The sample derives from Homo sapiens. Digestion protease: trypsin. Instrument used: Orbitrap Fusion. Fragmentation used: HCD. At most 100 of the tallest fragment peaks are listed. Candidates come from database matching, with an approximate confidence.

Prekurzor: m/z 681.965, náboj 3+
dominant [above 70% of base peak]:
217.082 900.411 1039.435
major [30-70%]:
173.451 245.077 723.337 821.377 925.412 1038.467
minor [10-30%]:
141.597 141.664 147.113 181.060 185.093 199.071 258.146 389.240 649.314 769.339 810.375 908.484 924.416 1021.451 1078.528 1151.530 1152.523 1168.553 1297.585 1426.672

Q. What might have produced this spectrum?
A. {"DEGTSQEEMESRFELEK": "99%"}

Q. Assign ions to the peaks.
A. 217.082: a2; 900.411: y15²⁺; 821.377: y13²⁺; 245.077: b2; 1152.523: y9-NH3 13C; 908.484: y7; 1426.672: y11; 1168.553: y9; 389.240: y3; 769.339: y12-NH3²⁺; 1151.530: y9-NH3; 649.314: y10²⁺; 258.146: y2-H2O; 147.113: y1